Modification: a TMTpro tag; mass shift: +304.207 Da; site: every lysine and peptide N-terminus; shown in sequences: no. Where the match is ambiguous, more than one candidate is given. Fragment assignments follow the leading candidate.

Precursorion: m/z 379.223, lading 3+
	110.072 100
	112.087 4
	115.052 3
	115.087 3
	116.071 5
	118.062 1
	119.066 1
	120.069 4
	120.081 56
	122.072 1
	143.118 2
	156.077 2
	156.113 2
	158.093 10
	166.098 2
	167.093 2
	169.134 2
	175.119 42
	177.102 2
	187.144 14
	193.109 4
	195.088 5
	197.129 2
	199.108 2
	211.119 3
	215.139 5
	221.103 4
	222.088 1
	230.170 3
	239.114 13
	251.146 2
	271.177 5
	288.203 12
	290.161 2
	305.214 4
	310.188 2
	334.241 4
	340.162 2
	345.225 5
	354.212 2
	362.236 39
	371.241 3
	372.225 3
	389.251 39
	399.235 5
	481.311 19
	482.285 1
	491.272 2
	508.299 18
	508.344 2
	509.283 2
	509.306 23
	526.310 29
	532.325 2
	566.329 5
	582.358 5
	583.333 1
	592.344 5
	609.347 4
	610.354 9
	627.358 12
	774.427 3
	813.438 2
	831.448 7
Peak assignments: y1 at 175.119, y2 at 288.203, y3 at 389.251, y4 at 526.310, y5 at 627.358, y6 at 774.427, b1 at 362.236, b2 at 509.306, b3 at 610.354, y1-NH3 at 158.093, y2-NH3 at 271.177, y3-H2O at 371.241, y3-NH3 at 372.225, y4-H2O at 508.299, y4-NH3 at 509.283, y5-H2O at 609.347, b3-H2O at 592.344, a1 at 334.241, a2 at 481.311, a3 at 582.358, int. TL-CO at 187.144, int. TL-H2O at 197.129, int. TH-CO at 211.119, int. TL at 215.139, int. TH-H2O at 221.103, int. TH at 239.114, int. THT at 340.162, immonium H at 110.072, immonium R-NH3 at 112.087, immonium F at 120.081, cleaved tag at 305.214
Likeliest peptide: GFTHTLR
Confidence in the match: 99%
Theoretical neutral mass: 1134.6470 Da; Explained intensity: 84%; Bond coverage: 6 of 6; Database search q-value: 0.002; Organism: Homo sapiens; Stretches of unproven order: none

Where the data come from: Sample from Homo sapiens. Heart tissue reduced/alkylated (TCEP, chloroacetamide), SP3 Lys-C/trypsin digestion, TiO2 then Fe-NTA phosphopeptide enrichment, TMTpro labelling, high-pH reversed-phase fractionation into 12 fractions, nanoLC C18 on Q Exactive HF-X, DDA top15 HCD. Digestion was done with trypsin. Analysis was carried out on Q Exactive HF-X. Peaks come from MaxQuant's processed lists, in which most multiply charged fragments are given as 1+.